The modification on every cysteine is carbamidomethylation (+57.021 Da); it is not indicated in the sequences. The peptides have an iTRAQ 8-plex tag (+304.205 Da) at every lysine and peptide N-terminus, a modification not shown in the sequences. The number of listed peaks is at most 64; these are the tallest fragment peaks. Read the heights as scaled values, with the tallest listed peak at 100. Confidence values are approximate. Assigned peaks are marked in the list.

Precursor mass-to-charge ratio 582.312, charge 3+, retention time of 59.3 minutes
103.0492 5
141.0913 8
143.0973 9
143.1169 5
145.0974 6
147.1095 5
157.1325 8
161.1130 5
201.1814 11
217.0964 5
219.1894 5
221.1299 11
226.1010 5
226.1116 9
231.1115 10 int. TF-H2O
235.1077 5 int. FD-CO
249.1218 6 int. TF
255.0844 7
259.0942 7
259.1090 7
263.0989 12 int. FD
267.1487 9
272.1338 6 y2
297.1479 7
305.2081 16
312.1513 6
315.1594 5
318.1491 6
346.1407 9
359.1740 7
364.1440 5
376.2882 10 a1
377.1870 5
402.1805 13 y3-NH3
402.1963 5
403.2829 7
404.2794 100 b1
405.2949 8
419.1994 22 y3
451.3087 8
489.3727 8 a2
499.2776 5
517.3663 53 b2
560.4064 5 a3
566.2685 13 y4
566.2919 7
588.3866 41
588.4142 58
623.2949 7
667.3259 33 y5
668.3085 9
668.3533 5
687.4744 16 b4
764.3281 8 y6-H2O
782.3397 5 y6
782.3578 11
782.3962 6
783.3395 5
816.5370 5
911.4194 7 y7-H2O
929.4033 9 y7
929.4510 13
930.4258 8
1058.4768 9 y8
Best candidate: VIAVEFDTFFD[Dehydrated]R
Estimated probability: 0.85
Could also be: other (0.15)
Chemical formula: C76[13C]7H121N18[15N]O22 | Bonds covered: 9 of 11 | Source protein: Legume lectin domain-containing protein (Ahy_A09g041451, A0A445BCT0) | Protein positions: 146-157 | Measured neutral mass: 1743.914 Da | Residues the ladder does not order: A3-V4, D11-R12

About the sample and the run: Taxonomy: Arachis hypogaea. Sample conditions: run type: fraction series; material: shell; extract: high-pH reversed-phase peptide fraction; itraq channels: mixed treatment conditions. Cleavage enzyme: trypsin. Recorded on TripleTOF 5600.